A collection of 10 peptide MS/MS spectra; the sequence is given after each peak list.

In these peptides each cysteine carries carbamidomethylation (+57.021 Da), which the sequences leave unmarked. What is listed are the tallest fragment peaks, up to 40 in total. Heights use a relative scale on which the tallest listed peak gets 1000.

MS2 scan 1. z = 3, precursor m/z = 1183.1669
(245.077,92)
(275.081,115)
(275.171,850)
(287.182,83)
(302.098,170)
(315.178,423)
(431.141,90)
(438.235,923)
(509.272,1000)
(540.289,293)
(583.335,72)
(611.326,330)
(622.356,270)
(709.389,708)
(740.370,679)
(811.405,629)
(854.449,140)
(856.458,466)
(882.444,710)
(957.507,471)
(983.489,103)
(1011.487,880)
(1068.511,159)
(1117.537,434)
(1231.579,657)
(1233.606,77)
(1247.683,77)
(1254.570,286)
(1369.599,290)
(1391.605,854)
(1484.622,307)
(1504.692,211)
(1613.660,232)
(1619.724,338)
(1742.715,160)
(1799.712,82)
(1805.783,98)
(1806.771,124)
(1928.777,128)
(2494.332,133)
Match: RASPGAAEAAEGDADDEEGEDLCNCTFSLAYGAK
Certainty: 99%
Alternative assignments: n/a
PTMs: only the fixed ones
Formula: C144H219N41O60S2
Theoretical neutral mass: 3546.4787 Da
Explained intensity: 97%
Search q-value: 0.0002
Neutral mass: 3546.479 Da
Marked peaks: 245.077 = int. DE; 275.081 = int. CN; 275.171 = y3; 287.182 = a3; 302.098 = int. EGD; 315.178 = b3; 431.141 = int. ADDE; 438.235 = y4; 509.272 = y5; 540.289 = b6; 583.335 = a7; 611.326 = b7; 622.356 = y6; 709.389 = y7; 740.370 = b8; 811.405 = b9; 854.449 = a10; 856.458 = y8; 882.444 = b10; 957.507 = y9; 983.489 = a11; 1011.487 = b11; 1068.511 = b12; 1117.537 = y10; 1231.579 = y11; 1254.570 = b14; 1369.599 = b15; 1391.605 = y12; 1484.622 = b16; 1504.692 = y13; 1613.660 = b17; 1619.724 = y14; 1742.715 = b18; 1805.783 = y16; 1806.771 = y16+i; 1928.777 = b20

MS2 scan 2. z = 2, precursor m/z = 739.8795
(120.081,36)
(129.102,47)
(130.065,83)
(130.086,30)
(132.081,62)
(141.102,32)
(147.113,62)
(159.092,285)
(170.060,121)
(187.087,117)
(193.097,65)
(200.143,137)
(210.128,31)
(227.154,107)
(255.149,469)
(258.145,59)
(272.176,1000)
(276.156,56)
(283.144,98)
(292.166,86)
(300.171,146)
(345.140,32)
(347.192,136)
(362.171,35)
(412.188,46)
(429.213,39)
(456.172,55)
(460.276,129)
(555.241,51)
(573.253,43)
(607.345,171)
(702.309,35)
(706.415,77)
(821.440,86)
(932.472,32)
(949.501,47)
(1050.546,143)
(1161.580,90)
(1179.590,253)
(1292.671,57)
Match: WIETQDVFLAEK
Certainty: 99%
Alternative assignments: n/a
PTMs: none
Formula: C69H103N15O21
Theoretical neutral mass: 1477.7453 Da
Explained intensity: 65%
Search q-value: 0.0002
Neutral mass: 1477.744 Da
Marked peaks: 120.081 = imm(F); 129.102 = y1-H2O; 130.086 = y1-NH3; 147.113 = y1; 159.092 = imm(W); 258.145 = y2-H2O; 272.176 = a2; 276.156 = y2; 300.171 = b2; 345.140 = int. TQD; 347.192 = y3; 362.171 = int. DVF; 429.213 = b3; 460.276 = y4; 607.345 = y5; 706.415 = y6; 821.440 = y7; 932.472 = y8-NH3; 949.501 = y8; 1050.546 = y9; 1161.580 = y10-H2O; 1179.590 = y10; 1292.671 = y11

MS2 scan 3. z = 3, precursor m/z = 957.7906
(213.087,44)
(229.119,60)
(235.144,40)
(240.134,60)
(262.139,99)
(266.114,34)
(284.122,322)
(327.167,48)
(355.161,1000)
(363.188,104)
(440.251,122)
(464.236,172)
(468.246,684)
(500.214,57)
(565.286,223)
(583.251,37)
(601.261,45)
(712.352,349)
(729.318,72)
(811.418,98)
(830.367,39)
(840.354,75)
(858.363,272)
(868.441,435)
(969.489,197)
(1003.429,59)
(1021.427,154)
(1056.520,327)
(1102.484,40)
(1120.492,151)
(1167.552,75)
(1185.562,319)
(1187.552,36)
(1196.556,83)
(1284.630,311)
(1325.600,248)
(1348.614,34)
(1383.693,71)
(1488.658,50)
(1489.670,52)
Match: DPAAIPWSETGAEYVVESTGVFTTTDK
Certainty: 99%
Alternative assignments: n/a
PTMs: none
Formula: C128H191N29O46
Theoretical neutral mass: 2870.3498 Da
Explained intensity: 85%
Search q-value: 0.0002
Neutral mass: 2870.350 Da
Marked peaks: 213.087 = b2; 229.119 = int. VE; 240.134 = int. PAA; 262.139 = y2; 266.114 = b3-H2O; 284.122 = b3; 327.167 = a4; 355.161 = b4; 363.188 = y3; 440.251 = a5; 464.236 = y4; 468.246 = b5; 500.214 = int. PWSE; 565.286 = y5; 601.261 = int. PWSET; 712.352 = y6; 811.418 = y7; 868.441 = y8; 969.489 = y9; 1056.520 = y10; 1167.552 = y11-H2O; 1185.562 = y11; 1196.556 = b12; 1284.630 = y12; 1325.600 = b13; 1383.693 = y13; 1488.658 = b14; 1489.670 = b14+i

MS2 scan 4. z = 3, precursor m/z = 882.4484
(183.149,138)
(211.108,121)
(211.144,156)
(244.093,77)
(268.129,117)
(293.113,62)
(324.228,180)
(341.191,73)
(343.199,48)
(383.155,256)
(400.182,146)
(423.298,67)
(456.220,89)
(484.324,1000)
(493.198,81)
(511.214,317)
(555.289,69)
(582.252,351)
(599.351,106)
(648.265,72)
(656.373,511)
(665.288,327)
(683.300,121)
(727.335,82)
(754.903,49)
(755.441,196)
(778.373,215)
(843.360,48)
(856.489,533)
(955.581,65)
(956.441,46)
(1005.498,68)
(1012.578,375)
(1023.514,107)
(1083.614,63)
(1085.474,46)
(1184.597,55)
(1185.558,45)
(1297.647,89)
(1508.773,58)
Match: INGDQATIQVYEETAGVTVGDPVLR
Certainty: 90%
Alternative assignments: n/a
PTMs: none
Formula: C114H185N31O41
Theoretical neutral mass: 2644.3344 Da
Explained intensity: 68%
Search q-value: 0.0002
Neutral mass: 2644.323 Da
Marked peaks: 211.108 = b2-NH3; 244.093 = int. DQ; 268.129 = b3-NH3; 293.113 = int. YE; 343.199 = int. TIQ; 383.155 = b4-NH3; 400.182 = b4; 484.324 = y4; 511.214 = b5-NH3; 582.252 = b6-NH3; 599.351 = y5; 656.373 = y6; 683.300 = b7-NH3; 755.441 = y7; 856.489 = y8; 1012.578 = y10; 1023.514 = b10-NH3; 1083.614 = y11

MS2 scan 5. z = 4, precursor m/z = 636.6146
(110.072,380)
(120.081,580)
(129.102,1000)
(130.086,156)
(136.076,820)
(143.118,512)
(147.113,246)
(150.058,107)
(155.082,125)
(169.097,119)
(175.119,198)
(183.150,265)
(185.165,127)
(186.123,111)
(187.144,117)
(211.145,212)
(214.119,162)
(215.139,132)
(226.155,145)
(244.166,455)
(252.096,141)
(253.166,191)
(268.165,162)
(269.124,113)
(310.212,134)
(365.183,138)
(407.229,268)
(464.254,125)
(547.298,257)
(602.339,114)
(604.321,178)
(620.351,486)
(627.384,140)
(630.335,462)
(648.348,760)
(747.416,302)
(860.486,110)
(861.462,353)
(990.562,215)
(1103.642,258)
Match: IRYNTVGGVNGPLVILENVKYPK
Certainty: 90%
Alternative assignments: n/a
PTMs: none
Formula: C117H191N31O32
Theoretical neutral mass: 2542.4271 Da
Explained intensity: 70%
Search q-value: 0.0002
Protein match: Vacuolar proton pump subunit B (BJF96_g7959, A0A2J8ER40)
Neutral mass: 2542.429 Da
Marked peaks: 129.102 = y1-H2O; 130.086 = y1-NH3; 136.076 = imm(Y); 147.113 = y1; 155.082 = int. GP; 183.150 = int. PL-CO; 186.123 = int. VN-CO; 211.145 = int. PL; 214.119 = int. VN; 226.155 = y2-H2O; 244.166 = y2; 253.166 = b2-NH3; 268.165 = y4^2; 269.124 = int. NGP; 310.212 = int. PLV; 407.229 = y3; 547.298 = b4; 620.351 = a5; 630.335 = b5-H2O; 648.348 = b5; 747.416 = b6; 861.462 = b8; 990.562 = y8; 1103.642 = y9

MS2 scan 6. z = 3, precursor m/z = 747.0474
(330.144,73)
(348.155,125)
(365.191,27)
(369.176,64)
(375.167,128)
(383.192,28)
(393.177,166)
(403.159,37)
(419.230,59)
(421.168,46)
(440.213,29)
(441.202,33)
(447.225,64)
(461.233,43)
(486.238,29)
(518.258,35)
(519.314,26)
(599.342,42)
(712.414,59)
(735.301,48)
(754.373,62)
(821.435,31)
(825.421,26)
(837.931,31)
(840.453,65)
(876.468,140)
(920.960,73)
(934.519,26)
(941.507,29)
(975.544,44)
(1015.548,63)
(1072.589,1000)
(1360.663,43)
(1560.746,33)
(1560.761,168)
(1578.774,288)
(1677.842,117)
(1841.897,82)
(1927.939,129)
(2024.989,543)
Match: ITPSYVAFTEDGERLVGDAAK
Certainty: 90%
Alternative assignments: n/a
PTMs: none
Formula: C99H155N25O34
Theoretical neutral mass: 2238.1168 Da
Explained intensity: 46%
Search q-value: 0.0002
Neutral mass: 2238.120 Da
Marked peaks: 330.144 = int. PSY-H2O; 348.155 = int. PSY; 419.230 = int. VAFT; 447.225 = int. PSYV; 461.233 = y5; 518.258 = int. PSYVA; 754.373 = y14^2; 920.960 = y17^2; 941.507 = y9-NH3; 1015.548 = y10; 1360.663 = y13; 1560.761 = y15-H2O; 1578.774 = y15; 1677.842 = y16; 1927.939 = y18; 2024.989 = y19

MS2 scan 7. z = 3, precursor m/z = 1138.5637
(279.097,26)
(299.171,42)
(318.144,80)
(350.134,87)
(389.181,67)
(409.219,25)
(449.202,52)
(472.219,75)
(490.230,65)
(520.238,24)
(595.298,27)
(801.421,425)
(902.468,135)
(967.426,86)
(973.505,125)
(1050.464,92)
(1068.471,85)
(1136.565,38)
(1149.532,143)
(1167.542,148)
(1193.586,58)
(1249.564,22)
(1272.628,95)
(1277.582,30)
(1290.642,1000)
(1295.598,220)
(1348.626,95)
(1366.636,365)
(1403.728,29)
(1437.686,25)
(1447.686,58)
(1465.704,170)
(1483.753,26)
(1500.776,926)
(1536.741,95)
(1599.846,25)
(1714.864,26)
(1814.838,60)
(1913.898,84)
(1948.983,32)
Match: SIAHWEGGETVQAVAYDVPIPGYATPSTNNLR
Certainty: 99%
Alternative assignments: n/a
PTMs: none
Formula: C152H229N41O49
Theoretical neutral mass: 3412.6688 Da
Explained intensity: 97%
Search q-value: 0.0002
Neutral mass: 3412.669 Da
Marked peaks: 279.097 = int. YD; 299.171 = int. VQA; 318.144 = int. PGY; 350.134 = int. AYD; 389.181 = int. PGYA; 409.219 = b4; 449.202 = int. VAYD; 490.230 = int. PGYAT; 595.298 = b5; 801.421 = y7; 902.468 = y8; 967.426 = b9; 973.505 = y9; 1050.464 = b10-H2O; 1068.471 = b10; 1136.565 = y10; 1149.532 = b11-H2O; 1167.542 = b11; 1193.586 = y11; 1272.628 = y12-H2O; 1277.582 = b12-H2O; 1290.642 = y12; 1295.598 = b12; 1348.626 = b13-H2O; 1366.636 = b13; 1403.728 = y13; 1447.686 = b14-H2O; 1465.704 = b14; 1483.753 = y14-NH3; 1500.776 = y14; 1536.741 = b15; 1599.846 = y15; 1714.864 = y16; 1814.838 = b17; 1913.898 = b18; 1948.983 = y18

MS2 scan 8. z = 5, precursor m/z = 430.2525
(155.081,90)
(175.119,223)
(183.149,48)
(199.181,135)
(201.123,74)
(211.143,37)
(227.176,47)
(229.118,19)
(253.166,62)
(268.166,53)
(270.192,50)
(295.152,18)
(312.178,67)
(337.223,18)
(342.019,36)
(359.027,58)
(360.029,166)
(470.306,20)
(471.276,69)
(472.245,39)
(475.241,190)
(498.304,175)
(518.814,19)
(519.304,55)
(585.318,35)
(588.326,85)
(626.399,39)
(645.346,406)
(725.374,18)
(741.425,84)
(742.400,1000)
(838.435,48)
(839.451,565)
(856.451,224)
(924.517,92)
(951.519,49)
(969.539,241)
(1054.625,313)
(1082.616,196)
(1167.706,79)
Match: IRVEKDDLIILPPGIYHR
Certainty: 99%
Alternative assignments: n/a
PTMs: none
Formula: C99H163N27O26
Theoretical neutral mass: 2146.2263 Da
Explained intensity: 87%
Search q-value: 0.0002
Protein match: Acireductone dioxygenase (ADI1, A0A366Q775)
Neutral mass: 2146.226 Da
Marked peaks: 155.081 = int. PG; 175.119 = y1; 183.149 = int. LP-CO; 199.181 = int. LI-CO; 201.123 = int. VE-CO; 211.143 = int. LP; 227.176 = int. LI; 229.118 = int. VE; 253.166 = b2-NH3; 268.166 = int. PGI; 270.192 = b2; 295.152 = y2-NH3; 312.178 = y2; 470.306 = a4; 475.241 = y3; 498.304 = b4; 588.326 = y4; 626.399 = b5; 645.346 = y5; 725.374 = y6-NH3; 741.425 = b6; 742.400 = y6; 838.435 = b7-H2O; 839.451 = y7; 856.451 = b7; 951.519 = b8-H2O; 969.539 = b8; 1054.625 = a9; 1082.616 = b9

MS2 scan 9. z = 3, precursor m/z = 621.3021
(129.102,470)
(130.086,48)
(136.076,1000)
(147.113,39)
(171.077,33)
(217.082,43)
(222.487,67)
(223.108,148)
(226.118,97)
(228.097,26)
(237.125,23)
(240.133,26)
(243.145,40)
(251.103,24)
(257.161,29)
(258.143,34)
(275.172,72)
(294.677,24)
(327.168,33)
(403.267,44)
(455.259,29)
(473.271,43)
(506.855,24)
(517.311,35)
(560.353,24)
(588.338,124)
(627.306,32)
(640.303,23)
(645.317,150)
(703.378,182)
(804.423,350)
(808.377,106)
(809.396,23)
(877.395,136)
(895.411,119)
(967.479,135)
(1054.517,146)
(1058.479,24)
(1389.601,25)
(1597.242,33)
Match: KTGSVDGYSYTDANKQK
Certainty: 99%
Alternative assignments: n/a
PTMs: none
Formula: C79H124N22O30
Theoretical neutral mass: 1860.8854 Da
Explained intensity: 89%
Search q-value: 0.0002
Protein match: Cytochrome c (BJF96_g4246, A0A2J8FGF0)
Neutral mass: 1860.884 Da
Marked peaks: 129.102 = y1-H2O; 130.086 = y1-NH3; 136.076 = imm(Y); 147.113 = y1; 217.082 = int. TD; 223.108 = int. YS-CO; 243.145 = int. NK; 251.103 = int. YS; 257.161 = y2-H2O; 258.143 = y2-NH3; 275.172 = y2; 294.677 = y5^2; 403.267 = y3; 455.259 = b5-H2O; 473.271 = b5; 517.311 = y4; 588.338 = y5; 627.306 = b7-H2O; 645.317 = b7; 703.378 = y6; 804.423 = y7; 808.377 = b8; 877.395 = b9-H2O; 895.411 = b9; 967.479 = y8; 1054.517 = y9; 1058.479 = b10

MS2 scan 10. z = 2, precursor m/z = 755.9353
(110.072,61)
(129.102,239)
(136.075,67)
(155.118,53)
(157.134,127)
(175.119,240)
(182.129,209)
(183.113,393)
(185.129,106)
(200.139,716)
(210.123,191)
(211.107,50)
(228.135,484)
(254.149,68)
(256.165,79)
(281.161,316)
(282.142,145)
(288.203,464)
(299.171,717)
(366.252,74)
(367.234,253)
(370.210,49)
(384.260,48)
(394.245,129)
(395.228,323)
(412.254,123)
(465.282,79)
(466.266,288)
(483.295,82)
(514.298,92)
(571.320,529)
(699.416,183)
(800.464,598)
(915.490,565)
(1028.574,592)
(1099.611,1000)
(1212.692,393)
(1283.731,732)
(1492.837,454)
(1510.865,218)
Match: QVAIALDTKGPEIR
Certainty: 99%
Alternative assignments: n/a
PTMs: none
Formula: C66H115N19O21
Theoretical neutral mass: 1509.8515 Da
Explained intensity: 83%
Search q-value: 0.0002
Protein match: Pyruvate kinase (BJF96_g1219, A0A2J8CF38)
Neutral mass: 1509.856 Da
Marked peaks: 157.134 = int. AI-CO; 175.119 = y1; 185.129 = int. AI; 200.139 = a2; 210.123 = b2-H2O; 211.107 = b2-NH3; 228.135 = b2; 256.165 = int. AIA; 281.161 = b3-H2O; 282.142 = b3-NH3; 288.203 = y2; 299.171 = b3; 384.260 = a4; 394.245 = b4-H2O; 395.228 = b4-NH3; 412.254 = b4; 465.282 = b5-H2O; 466.266 = b5-NH3; 483.295 = b5; 514.298 = y4; 571.320 = y5; 699.416 = y6; 800.464 = y7; 915.490 = y8; 1028.574 = y9; 1099.611 = y10; 1212.692 = y11; 1283.731 = y12; 1510.865 = precursor

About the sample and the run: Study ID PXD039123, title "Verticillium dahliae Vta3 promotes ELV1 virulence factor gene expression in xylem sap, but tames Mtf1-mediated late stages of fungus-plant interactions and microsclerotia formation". organism=Verticillium dahliae JR2. The study examines how the transcription factor Vta3 of the tomato wilt fungus Verticillium dahliae controls virulence genes and the regulator Mtf1. For proteomics, GFP-Trap pull-downs from the wild type, a free-GFP strain and a Vta3-GFP strain tested whether Mtf1 co-purifies with Vta3. Mycelium grown 5 days in potato dextrose medium; protein extraction, GFP-Trap agarose pull-down, chloroform-methanol extraction, trypsin digest with RapiGest, StageTip cleanup; nanoLC-MS/MS on Q Exactive HF (HCD), MaxQuant/Perseus label-free analysis. The protease here was trypsin. The spectra were recorded on Q Exactive HF. Fragment peaks have been charge-reduced to 1+ wherever their charge could be determined.